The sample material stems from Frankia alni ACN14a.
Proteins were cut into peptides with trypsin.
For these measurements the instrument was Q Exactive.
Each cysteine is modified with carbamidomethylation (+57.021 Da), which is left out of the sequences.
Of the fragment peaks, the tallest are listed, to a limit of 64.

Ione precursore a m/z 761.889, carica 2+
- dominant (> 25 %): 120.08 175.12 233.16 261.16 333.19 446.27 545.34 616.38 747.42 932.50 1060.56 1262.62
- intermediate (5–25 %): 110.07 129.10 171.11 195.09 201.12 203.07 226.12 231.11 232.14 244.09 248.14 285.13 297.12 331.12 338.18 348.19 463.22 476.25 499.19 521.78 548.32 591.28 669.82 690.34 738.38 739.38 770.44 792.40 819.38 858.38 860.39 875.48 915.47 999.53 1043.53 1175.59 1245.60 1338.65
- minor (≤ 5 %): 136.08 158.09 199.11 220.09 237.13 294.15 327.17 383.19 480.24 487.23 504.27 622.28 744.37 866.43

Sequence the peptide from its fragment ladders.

Converting the precursor at m/z 761.889 (2+) to neutral mass gives 1521.763 Da.

Reading the y ions from the C-terminus, with water plus a proton (19.018) as the start:
y1 175.12: +156.10 = R
y2 232.14: +57.02 = G
y3 333.19: +101.05 = T
y4 446.27: +113.08 = L/I
y5 545.34: +99.07 = V
y6 616.38: +71.04 = A
y7 747.42: +131.04 = M
y8 875.48: +128.06 = Q
y9 932.50: +57.02 = G
y10 1060.56: +128.06 = Q
y11 1175.59: +115.03 = D
y12 1262.62: +87.03 = S
Final y -> MH+: 260.15 = a gap (could be F + L/I, in either order)

Beginning at a proton (1.007), read the b ions from the N-terminus:
b2 261.16: +260.15 = a gap (could be F + L/I, in either order)
b3 348.19: +87.03 = S
b4 463.22: +115.03 = D
b5 591.28: +128.06 = Q

That gives <260.15>SDQGQMAVLTGR; these steps do not settle the rest. Mass does not tell L from I, so L stands for either.

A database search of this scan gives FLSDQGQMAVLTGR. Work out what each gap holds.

FL accounts for the 260.15 gap (calc. 260.152).
Total: 1521.761 Da calculated, 1521.763 Da from the precursor.

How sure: 99%
Fragment ions: a2 (233.16), y9 (932.50), y12 (1262.62), imm(F) (120.08), y4 (446.27), y6 (616.38), y7 (747.42), b2 (261.16), y3 (333.19), y10 (1060.56), y1 (175.12), y5 (545.34), y11 (1175.59), y2 (232.14), y8 (875.48), y10-NH3 (1043.53), b3 (348.19), y10-H2O(2+) (521.78), int. SD (203.07), y12-NH3 (1245.60), int. SDQ (331.12), int. LS (201.12), int. AV (171.11), b5 (591.28), int. DQ (244.09), y9-NH3 (915.47), b4 (463.22), y1-NH3 (158.09)